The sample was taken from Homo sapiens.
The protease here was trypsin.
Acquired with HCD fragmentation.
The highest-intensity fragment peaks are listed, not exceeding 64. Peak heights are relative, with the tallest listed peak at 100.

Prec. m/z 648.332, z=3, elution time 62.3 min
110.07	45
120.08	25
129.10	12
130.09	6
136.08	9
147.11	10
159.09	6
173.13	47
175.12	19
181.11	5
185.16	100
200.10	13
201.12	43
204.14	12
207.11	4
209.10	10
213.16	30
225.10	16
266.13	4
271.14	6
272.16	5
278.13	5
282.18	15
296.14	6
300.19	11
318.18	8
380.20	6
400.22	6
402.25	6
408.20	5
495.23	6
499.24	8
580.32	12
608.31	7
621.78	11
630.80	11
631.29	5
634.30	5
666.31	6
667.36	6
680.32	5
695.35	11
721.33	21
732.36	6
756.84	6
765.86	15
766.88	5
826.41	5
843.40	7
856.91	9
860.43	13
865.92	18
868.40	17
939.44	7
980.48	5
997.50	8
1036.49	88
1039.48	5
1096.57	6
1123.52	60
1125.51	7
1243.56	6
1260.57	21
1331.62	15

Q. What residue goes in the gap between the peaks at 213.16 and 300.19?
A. Observed difference: 87.03. Matching residue: serine (S). Residue mass: 87.03.

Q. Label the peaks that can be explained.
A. 110.07: Imm-H, 120.08: Imm-F, 173.13: int(LS-CO), 175.12: y1, 181.11: int(AH-CO), 185.16: a2, 200.10: int(AQ), 201.12: int(LS), 209.10: int(AH), 213.16: b2, 225.10: int(HS), 271.14: int(AQA), 272.16: int(SIA), 278.13: int(AHS-H2O), 282.18: b3-H2O, 296.14: int(AHS), 300.19: b3, 400.22: int(SIAQ), 402.25: y3, 408.20: int(AQAH), 621.78: y11-H2O++, 630.80: y11++, 634.30: y5, 666.31: y12++, 721.33: y6, 765.86: y14++, 826.41: b16-H2O++, 856.91: y16-H2O++, 865.92: y16++, 868.40: y7, 939.44: y8, 1036.49: y9, 1123.52: y10, 1243.56: y11-NH3, 1260.57: y11, 1331.62: y12

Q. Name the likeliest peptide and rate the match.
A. VLSIAQAHSPAFSCEQVR
ID confidence: 0.99

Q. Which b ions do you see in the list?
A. b2 and b3.

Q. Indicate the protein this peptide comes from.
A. Monocyte differentiation antigen CD14 (CD14, P08571), residues 174 to 191.

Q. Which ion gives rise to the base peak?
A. m/z 185.16 represents a2, namely the first 2 residues (VL), charge 1+, minus CO.

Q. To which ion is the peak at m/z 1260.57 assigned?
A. The peak at m/z 1260.57 is the ion y11, which here means the last 11 residues (HSPAFSCEQVR), charge 1+.